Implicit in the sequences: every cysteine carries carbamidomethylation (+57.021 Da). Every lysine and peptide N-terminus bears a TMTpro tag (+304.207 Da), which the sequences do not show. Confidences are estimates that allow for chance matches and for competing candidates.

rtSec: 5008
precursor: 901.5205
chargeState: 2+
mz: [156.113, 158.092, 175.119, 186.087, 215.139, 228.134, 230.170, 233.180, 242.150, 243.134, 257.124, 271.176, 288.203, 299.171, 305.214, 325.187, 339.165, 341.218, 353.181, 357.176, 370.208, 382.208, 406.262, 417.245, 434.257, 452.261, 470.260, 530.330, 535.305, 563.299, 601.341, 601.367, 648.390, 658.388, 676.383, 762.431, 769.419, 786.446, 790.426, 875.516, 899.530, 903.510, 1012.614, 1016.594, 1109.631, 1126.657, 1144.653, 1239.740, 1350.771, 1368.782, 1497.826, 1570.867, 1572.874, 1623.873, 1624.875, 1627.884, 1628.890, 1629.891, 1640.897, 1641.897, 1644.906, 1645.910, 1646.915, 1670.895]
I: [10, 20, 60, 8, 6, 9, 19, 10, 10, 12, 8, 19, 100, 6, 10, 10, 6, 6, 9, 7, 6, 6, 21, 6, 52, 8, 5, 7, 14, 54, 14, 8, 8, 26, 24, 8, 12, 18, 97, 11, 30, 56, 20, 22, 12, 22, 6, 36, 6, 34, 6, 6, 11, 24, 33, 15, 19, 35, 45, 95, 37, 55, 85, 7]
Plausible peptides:
#1 EELNIIQGALELR (almost certain, 99%)
Chemical formula: C73[13C]7H137N19[15N]2O25
Calculated monoisotopic mass: 1801.0270 Da
Matched intensity: 62%
Bonds covered: 12 of 12
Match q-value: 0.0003
Measured neutral mass: 1801.026 Da
Order not fixed by the main ion series: none
Marked peaks:
  158.092 y1-NH3
  175.119 y1
  186.087 QG internal
  215.139 EL-CO internal
  228.134 LN internal
  242.150 IQ internal
  243.134 EL internal
  257.124 QGA internal
  271.176 y2-NH3
  288.203 y2
  299.171 IQG internal
  305.214 intact tag
  339.165 ELN-H2O internal
  341.218 LNI internal
  357.176 ELN internal
  370.208 IQGA internal
  406.262 a1
  417.245 y3
  434.257 b1
  470.260 ELNI internal
  530.330 y4
  535.305 a2
  563.299 b2
  601.367 y5
  648.390 a3
  658.388 y6
  676.383 b3
  762.431 a4
  769.419 y7-NH3
  786.446 y7
  790.426 b4
  875.516 a5
  899.530 y8
  903.510 b5
  1012.614 y9
  1016.594 b6
  1109.631 y10-NH3
  1126.657 y10
  1144.653 b7
  1239.740 y11
  1350.771 y12-H2O
  1368.782 y12

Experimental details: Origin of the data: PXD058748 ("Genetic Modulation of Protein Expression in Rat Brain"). Derived from Rattus norvegicus. Conditions of this sample: material: whole brain. The protease here was trypsin. Acquired on Orbitrap Fusion with HCD.